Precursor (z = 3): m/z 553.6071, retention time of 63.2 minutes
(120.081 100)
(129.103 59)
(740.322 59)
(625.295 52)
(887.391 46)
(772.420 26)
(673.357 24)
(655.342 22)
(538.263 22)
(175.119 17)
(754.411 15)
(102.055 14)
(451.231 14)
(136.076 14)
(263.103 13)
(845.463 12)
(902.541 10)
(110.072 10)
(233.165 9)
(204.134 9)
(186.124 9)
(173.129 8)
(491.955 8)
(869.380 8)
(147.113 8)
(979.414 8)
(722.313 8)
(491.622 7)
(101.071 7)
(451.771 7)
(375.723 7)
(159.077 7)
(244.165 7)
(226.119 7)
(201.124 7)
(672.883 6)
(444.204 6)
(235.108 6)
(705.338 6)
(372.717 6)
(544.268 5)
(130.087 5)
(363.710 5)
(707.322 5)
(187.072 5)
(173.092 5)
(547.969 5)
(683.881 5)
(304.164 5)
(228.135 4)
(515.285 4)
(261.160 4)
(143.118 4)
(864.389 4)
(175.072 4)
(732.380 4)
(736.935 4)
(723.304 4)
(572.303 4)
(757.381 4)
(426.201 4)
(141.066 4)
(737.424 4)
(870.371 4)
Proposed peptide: GKLTDGTVFDSSFER, 99%
PTMs: none; Formula: C72H111N19O26; Precursor error: +2.8 ppm; Backbone bonds with an ion: 11 of 14; Neutral mass: 1657.799 Da
Interpreted peaks:
* 120.081 = imm. F
* 740.322 = y6
* 625.295 = y5
* 887.391 = y7
* 772.420 = b8
* 673.357 = b7
* 655.342 = b7-H2O
* 538.263 = y4
* 175.119 = y1
* 754.411 = b8-H2O
* 102.055 = imm. E
* 451.231 = y3
* 263.103 = FD internal
* 186.124 = b2
* 173.129 = TV-CO internal
* 869.380 = y7-H2O
* 722.313 = y6-H2O
* 159.077 = GT internal
* 226.119 = y3^2
* 201.124 = TV internal
* 444.204 = y7^2
* 235.108 = SF internal
* 304.164 = y2
* 515.285 = b5
* 175.072 = SS internal
* 572.303 = b6
* 141.066 = GT-H2O internal
* 870.371 = y7-NH3

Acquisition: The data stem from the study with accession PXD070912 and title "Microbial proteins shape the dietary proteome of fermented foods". Sample conditions: material: tempeh; extract: SDS lysate, S-Trap tryptic peptides. Digest: trypsin. Instrument and fragmentation method: Orbitrap Exploris 480, HCD.